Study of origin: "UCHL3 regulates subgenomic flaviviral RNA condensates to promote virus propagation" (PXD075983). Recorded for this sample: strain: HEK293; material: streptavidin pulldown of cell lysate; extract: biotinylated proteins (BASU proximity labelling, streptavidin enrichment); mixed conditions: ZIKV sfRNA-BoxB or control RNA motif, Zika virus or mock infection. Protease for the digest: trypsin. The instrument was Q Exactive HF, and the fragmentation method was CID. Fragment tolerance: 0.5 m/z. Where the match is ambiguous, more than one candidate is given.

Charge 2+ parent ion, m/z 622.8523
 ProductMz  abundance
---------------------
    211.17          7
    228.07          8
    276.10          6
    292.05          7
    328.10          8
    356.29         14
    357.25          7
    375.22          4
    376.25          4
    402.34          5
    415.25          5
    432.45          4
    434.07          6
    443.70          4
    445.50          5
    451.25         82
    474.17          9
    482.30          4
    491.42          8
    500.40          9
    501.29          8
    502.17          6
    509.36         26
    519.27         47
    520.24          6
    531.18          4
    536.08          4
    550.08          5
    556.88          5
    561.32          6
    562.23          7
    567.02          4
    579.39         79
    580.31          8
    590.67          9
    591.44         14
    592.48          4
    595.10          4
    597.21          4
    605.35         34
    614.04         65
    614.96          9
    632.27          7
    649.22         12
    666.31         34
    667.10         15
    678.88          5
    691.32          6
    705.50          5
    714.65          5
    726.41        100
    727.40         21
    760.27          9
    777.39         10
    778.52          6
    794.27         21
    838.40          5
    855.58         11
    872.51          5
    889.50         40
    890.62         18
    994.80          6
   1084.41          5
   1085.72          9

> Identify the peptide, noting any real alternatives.
LNQYFQK[TMTpro]
Match confidence: 0.99

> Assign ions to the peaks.
y1 +K[TMTpro] 451.25; y2 +Q 579.39; y3 +F 726.41; y4 +Y 889.50; y5^2 +Q 509.36; b2 +LN 228.07; b3 +Q 356.29; b4 +Y 519.27; b5 +F 666.31; b6 +Q 794.27; y2-H2O 561.32; y4-NH3 872.51; b2-NH3 211.17; b5-NH3 649.22; b6-NH3 777.39; a3 328.10; precursor-H2O^2 614.04; b4 M+1 520.24; y2 M+1 580.31; y3 M+1 727.40; b6-NH3 M+1 778.52; y4 M+1 890.62

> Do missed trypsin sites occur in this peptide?
There are none.

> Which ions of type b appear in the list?
b2, b3, b4, b5 and b6.

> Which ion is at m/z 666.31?
That's b5 at m/z 666.31, in other words the first 5 residues (LNQYF), charge 1+.

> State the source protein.
ATP-dependent RNA helicase A (DHX9, Q08211), residues 185 to 191.